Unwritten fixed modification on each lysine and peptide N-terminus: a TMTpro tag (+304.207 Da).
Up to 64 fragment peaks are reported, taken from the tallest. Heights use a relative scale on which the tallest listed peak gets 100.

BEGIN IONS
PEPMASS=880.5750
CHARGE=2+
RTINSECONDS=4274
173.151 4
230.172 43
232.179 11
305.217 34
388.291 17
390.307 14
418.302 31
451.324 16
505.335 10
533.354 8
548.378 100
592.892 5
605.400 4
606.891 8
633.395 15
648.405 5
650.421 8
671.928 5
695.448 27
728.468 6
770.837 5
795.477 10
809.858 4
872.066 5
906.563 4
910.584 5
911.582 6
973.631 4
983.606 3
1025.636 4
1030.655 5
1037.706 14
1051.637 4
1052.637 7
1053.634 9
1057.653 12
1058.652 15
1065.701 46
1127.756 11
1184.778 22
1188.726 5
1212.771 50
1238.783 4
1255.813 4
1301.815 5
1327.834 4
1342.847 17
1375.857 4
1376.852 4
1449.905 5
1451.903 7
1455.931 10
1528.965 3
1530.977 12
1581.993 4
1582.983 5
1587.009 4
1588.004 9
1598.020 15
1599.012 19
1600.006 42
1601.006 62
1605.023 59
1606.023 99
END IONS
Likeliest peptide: LSQKFPK
Certainty: almost certain, 99%
Elemental formula: C64[13C]21H141N13[15N]6O19; Monoisotopic mass: 1759.1178 Da; Mass error: +10.0 ppm; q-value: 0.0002; Order not shown by the fragments: none
Matched peaks:
ion	m/z
y1+	451.324
y2+	548.378
y3+	695.448
y4+	1127.756
y5+	1255.813
y6+	1342.847
y6++	671.928
b1+	418.302
b2+	505.335
b3+	633.395
b4+	1065.701
b4++	533.354
b5+	1212.771
b5++	606.891
y5-NH3+	1238.783
a1+	390.307
a3+	605.400
a4+	1037.706
a5+	1184.778
precursor-NH3++	872.066
internal-SQK	648.405
internal-SQKF	795.477
cleaved tag	305.217

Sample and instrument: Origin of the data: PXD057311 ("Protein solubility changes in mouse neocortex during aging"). The specimen is from Mus musculus. Recorded for this sample: run type: fraction series; material: neocortex; fraction: basic pH fraction 42. The protein sample was treated with trypsin for digestion. Fragment spectra were generated by HCD and measured on Orbitrap Exploris 480.